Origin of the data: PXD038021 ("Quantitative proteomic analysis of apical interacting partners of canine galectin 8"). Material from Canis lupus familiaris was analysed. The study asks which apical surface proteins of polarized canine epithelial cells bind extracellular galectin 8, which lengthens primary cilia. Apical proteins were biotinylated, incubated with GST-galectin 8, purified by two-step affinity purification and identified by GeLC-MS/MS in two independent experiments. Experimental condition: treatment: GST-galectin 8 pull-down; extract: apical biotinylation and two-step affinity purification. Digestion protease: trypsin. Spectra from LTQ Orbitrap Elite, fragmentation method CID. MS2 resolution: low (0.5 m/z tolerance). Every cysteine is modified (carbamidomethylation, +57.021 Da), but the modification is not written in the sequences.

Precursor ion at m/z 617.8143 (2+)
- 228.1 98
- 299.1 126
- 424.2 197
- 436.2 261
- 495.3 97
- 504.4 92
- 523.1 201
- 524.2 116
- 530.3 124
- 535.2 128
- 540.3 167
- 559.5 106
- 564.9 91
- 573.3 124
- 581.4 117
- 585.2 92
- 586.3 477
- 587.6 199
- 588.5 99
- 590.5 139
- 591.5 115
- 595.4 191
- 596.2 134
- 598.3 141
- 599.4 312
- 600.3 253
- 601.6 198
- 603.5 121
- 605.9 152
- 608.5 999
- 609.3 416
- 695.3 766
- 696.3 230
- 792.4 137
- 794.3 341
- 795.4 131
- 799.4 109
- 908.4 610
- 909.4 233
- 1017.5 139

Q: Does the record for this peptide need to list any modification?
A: No, none to report.

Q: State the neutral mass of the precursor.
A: 1233.614 Da. Working: subtract the proton mass 1.00728 from the m/z, then multiply by 2.

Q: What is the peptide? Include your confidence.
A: VGAVNVCVSSSR
Certainty: 0.99

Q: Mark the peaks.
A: 436.2 -> y4, 535.2 -> y5 +V, 695.3 -> y6 +C, 794.3 -> y7 +V, 908.4 -> y8 +N, 504.4 -> y9^2+ +V, 228.1 -> b3 +VGA, 540.3 -> b6 +VNV, 799.4 -> b8 +CV, 424.2 -> b5-NH3, 299.1 -> a4, 608.5 -> prec-H2O^2+, 696.3 -> y6 isotope, 795.4 -> y7 isotope, 909.4 -> y8 isotope

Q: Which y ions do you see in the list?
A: y4, y5, y6, y7, y8 and y9.